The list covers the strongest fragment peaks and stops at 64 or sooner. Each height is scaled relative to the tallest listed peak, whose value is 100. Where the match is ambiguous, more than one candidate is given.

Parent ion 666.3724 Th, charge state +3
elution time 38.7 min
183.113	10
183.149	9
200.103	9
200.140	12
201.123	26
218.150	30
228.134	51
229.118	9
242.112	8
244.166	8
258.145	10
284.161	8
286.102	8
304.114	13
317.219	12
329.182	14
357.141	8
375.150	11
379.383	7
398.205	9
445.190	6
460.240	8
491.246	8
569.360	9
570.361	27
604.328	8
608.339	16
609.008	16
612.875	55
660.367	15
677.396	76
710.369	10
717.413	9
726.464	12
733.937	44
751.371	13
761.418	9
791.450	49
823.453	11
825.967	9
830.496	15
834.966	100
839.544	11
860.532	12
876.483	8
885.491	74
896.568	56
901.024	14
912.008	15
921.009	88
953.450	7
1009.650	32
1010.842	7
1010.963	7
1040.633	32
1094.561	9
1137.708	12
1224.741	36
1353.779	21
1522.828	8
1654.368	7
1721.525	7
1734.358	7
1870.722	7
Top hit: GVATSDIESQLGLRPGVVAK
Match confidence: 0.99
Mods: none | Bond coverage: 15 of 19 | Precursor neutral mass: 1996.095 Da
Peak labels:
218.150: y2
317.219: y3
570.361: y6
726.464: y7
839.544: y8
896.568: y9
1009.650: y10
1137.708: y11
569.360: y11 2+
1224.741: y12
612.875: y12 2+
1353.779: y13
677.396: y13 2+
733.937: y14 2+
791.450: y15 2+
834.966: y16 2+
885.491: y17 2+
921.009: y18 2+
228.134: b3
329.182: b4
201.123: y2-NH3
825.967: y16-H2O 2+
876.483: y17-H2O 2+
912.008: y18-H2O 2+
398.205: b5-H2O
200.140: a3
660.367: parent-H2O 3+
229.118: DI internal
286.102: TSD-H2O internal
304.114: TSD internal
375.150: ATSD internal
445.190: SDIE internal

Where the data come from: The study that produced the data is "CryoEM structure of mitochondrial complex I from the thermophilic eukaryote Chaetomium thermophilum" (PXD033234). Sample source (organism): Thermochaetoides thermophila. Sample conditions: material: purified mitochondrial complex I. Cleavage enzyme: trypsin. Run on Orbitrap Fusion Lumos, fragmented with HCD.